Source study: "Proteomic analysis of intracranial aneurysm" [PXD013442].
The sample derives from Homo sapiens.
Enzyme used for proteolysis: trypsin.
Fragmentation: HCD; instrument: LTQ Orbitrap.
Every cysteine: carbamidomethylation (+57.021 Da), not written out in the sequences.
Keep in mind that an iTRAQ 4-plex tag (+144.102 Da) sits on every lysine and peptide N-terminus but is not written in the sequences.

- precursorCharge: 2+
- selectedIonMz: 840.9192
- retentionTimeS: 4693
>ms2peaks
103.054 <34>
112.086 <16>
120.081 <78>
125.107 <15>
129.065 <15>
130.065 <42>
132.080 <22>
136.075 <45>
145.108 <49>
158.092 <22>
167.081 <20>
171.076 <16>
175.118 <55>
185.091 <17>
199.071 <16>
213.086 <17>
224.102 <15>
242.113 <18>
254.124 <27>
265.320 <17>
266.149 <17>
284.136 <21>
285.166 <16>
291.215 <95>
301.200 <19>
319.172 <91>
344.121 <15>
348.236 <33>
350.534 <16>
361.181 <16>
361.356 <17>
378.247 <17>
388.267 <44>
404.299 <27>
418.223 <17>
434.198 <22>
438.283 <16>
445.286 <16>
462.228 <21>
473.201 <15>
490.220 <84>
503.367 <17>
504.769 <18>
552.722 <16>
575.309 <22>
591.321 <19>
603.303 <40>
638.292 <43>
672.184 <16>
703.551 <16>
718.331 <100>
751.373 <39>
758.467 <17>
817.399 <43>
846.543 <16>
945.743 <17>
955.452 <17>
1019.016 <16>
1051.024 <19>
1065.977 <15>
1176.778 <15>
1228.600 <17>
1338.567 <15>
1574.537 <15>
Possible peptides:
- ACNLDVILGFDGSR (probable)
Precursor error: -11.0 ppm | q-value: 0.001 | Protein: Collagen alpha-3(VI) chain (COL6A3, P12111) | Protein positions: 1834-1847 | Taxon: Homo sapiens | Precursor neutral mass: 1679.824 Da
Matched peaks:
b5: 718.331
y3: 319.172
b3: 490.220
imm. F: 120.081
y1: 175.118
whole tag: 145.108
b6: 817.399
y6: 638.292
b4: 603.303
y7: 751.373
y4: 434.198
a4: 575.309
y1-NH3: 158.092
a3: 462.228
imm. R-NH3: 112.086